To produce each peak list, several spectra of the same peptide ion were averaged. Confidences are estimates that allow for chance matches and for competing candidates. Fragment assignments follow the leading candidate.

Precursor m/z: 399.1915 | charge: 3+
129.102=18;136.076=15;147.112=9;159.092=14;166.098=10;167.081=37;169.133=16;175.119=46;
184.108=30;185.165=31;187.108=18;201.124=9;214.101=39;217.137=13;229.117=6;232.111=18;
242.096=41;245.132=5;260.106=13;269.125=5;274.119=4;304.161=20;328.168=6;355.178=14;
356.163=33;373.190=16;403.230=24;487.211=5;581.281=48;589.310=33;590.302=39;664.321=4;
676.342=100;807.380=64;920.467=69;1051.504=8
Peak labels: 175.119 -> y1 +R, 304.161 -> y2 +E, 403.230 -> y3 +V, 589.310 -> y4 +W, 676.342 -> y5 +S, 260.106 -> b2 +QM, 373.190 -> b3 +L, 242.096 -> b2-H2O, 355.178 -> b3-H2O, 356.163 -> b3-NH3, 232.111 -> a2, 201.124 -> int. VE-CO, 217.137 -> int. ML-CO, 229.117 -> int. VE, 245.132 -> int. ML, 274.119 -> int. SW, 159.092 -> imm W
Match: QMLM[+15.9949]SWVER [confident, 99%]
Calculated mass: 1194.5526 Da
Cleavages seen: 7 of 8
Species: Escherichia coli

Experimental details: Species: Escherichia coli. The peptide ions were fragmented by HCD.